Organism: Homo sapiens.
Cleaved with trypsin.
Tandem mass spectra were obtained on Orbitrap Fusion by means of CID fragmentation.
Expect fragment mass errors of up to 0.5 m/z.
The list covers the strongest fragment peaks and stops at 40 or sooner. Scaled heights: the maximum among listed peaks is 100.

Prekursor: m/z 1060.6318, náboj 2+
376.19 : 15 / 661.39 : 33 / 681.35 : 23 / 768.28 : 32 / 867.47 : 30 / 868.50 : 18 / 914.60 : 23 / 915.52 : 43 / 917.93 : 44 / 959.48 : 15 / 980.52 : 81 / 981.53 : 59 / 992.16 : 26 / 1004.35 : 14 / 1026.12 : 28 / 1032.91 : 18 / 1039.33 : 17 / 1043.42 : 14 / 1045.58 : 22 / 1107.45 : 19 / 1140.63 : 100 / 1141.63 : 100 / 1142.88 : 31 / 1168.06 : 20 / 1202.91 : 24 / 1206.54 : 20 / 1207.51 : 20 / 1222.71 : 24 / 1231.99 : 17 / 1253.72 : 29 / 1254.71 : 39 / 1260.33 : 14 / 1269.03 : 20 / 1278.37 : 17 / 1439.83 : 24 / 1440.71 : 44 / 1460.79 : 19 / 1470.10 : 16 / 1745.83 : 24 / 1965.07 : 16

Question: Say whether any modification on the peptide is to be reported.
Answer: Yes - a TMT 6/10/11-plex tag on the N-terminus and a TMT 6/10/11-plex tag on K16.

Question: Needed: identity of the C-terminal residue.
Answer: K (lysine).

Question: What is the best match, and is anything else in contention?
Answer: (tmt)-GPPTVSVLPEGPVWVK(tmt) (very strong)

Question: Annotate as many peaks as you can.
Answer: 376.19 y(1)+; 661.39 y(3)+; 681.35 b(5)+; 768.28 b(6)+; 867.47 b(7)+; 868.50 b(7)+ isotope; 914.60 y(6)+; 917.93 y(15)++; 980.52 b(8)+; 981.53 b(8)+ isotope; 1043.42 y(7)+; 1140.63 y(8)+; 1206.54 b(10)+; 1253.72 y(9)+; 1439.83 y(11)+